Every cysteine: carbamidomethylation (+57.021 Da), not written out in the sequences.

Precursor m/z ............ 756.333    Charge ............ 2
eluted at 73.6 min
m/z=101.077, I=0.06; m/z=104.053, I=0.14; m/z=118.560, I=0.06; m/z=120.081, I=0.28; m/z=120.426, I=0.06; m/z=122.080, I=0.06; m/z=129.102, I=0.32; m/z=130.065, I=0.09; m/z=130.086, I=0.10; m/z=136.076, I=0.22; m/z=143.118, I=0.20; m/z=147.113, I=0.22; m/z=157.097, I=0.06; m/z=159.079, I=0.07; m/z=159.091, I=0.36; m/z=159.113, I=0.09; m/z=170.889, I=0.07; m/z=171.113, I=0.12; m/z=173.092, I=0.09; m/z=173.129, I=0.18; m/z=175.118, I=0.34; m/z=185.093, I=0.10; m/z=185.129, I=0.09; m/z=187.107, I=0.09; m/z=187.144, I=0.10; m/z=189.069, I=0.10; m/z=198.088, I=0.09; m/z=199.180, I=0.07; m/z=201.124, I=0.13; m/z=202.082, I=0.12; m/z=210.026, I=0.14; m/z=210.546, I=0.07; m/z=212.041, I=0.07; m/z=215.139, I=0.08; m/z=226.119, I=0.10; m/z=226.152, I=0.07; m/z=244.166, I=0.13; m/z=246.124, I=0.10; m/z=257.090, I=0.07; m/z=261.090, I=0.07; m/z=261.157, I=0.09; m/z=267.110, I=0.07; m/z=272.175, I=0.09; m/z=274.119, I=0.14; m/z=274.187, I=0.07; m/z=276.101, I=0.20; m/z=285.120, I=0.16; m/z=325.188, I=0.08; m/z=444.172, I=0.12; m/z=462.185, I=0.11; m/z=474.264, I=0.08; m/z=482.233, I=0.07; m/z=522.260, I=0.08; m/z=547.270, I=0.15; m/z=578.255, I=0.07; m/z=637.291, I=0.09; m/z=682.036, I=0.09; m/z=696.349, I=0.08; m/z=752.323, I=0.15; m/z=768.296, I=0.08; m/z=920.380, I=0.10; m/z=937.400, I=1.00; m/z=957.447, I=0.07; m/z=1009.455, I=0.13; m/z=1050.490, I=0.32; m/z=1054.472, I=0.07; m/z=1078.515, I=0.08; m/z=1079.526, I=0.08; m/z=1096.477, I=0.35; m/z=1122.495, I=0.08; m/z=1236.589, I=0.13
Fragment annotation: 147.113 [y1 +K]; 261.157 [y2 +N]; 522.260 [y4 +FN]; 637.291 [y5 +D]; 752.323 [y6 +D]; 937.400 [y8 +GQ]; 1050.490 [y9 +L]; 189.069 [b2 +MG]; 276.101 [b3 +S]; 462.185 [b4 +W]; 129.102 [y1-H2O]; 130.086 [y1-NH3]; 920.380 [y8-NH3]; 444.172 [b4-H2O]; 104.053 [imm. M]; 120.081 [imm. F]; 159.091 [imm. W]
Best candidate: MGSWLGQDDFNNK
Match confidence: very strong, 99%
Modified residues: none
Share of listed intensity explained: 40%
Bond coverage: 9 of 12
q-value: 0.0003
Taxon: Marchantia polymorpha
Precursor neutral mass: 1510.651 Da
Stretches of unproven order: M1-G2, G6-Q7, F10-N11

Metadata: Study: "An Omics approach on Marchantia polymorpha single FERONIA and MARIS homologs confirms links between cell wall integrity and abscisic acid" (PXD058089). Species sampled: Marchantia polymorpha. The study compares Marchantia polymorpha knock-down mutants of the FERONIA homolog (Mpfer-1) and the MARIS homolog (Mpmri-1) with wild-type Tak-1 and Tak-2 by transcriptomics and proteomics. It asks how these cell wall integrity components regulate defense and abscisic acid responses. Conditions of this sample: run type: fraction series; material: thallus with rhizoids; pooled conditions: Tak-1, Tak-2, Mpfer-1, Mpmri-1; extract: strong cation exchange fractionation; fraction: SCX fraction 6. Proteins were digested with trypsin. Note that the data were acquired on Q Exactive Plus with HCD fragmentation.